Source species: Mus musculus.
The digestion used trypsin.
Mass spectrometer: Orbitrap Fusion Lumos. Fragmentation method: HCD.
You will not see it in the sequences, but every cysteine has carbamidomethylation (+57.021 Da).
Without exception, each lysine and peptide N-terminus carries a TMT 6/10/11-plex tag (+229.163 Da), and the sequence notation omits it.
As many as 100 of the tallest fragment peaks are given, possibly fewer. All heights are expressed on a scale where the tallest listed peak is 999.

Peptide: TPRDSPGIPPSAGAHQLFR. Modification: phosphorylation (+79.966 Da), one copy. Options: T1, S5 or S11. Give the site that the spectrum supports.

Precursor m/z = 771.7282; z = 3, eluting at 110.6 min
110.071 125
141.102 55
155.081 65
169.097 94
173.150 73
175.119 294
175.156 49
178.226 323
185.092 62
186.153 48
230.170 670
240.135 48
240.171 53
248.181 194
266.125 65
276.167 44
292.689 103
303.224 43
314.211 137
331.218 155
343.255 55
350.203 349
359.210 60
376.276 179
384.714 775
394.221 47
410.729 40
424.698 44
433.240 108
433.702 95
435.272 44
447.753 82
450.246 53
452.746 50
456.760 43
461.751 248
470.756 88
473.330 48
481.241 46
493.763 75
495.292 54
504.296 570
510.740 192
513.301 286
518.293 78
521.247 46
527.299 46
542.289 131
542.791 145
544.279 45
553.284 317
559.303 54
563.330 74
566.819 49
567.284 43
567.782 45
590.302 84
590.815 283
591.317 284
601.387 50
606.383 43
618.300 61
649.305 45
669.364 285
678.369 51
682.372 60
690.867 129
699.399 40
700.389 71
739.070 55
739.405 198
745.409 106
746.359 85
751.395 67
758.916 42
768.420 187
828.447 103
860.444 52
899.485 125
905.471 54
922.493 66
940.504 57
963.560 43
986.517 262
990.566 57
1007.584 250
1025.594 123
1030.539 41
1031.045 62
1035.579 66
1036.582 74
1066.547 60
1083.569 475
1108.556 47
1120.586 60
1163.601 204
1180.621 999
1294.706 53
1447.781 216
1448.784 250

Compatible with b3++ at 292.689, b1 at 331.218 and b4++ at 350.203: S5. Not compatible: T1. S5 accounts for y11++ at 590.815, y10 at 1083.569 and y11 at 1180.621, which S11 cannot do. Answer: S5 (TPRDS(+79.97)PGIPPSAGAHQLFR).

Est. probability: 0.99
Ions assigned:
- 175.119: y1
- 435.272: y3
- 563.330: y4
- 700.389: y5
- 828.447: y7
- 899.485: y8
- 450.246: y8++
- 986.517: y9
- 493.763: y9++
- 1083.569: y10
- 542.289: y10++
- 1180.621: y11
- 590.815: y11++
- 1447.781: y14
- 331.218: b1
- 292.689: b3++
- 699.399: b4
- 350.203: b4++
- 433.702: b5++
- 510.740: b7++
- 567.284: b8++
- 1066.547: y10-NH3
- 1163.601: y11-NH3
- 682.372: b4-NH3
- 768.420: b5-H3PO4
- 384.714: b5-H3PO4++
- 424.698: b5-H2O++
- 433.240: b6-H3PO4++
- 922.493: b7-H3PO4
- 461.751: b7-H3PO4++
- 1035.579: b8-H3PO4
- 518.293: b8-H3PO4++
- 566.819: b9-H3PO4++
- 303.224: a1
- 739.070: precursor-H3PO4+++
- 155.081: internal PG
- 185.092: internal PS
- 266.125: internal HQ
- 481.241: internal PPSAGA
- 521.247: internal PSAGAH
- 110.071: immonium H
- 230.170: whole tag
- 542.791: y10++ 13C
- 567.782: b8++ 13C
- 591.317: y11++ 13C
- 1036.582: b8-H3PO4 13C
- 1448.784: y14 13C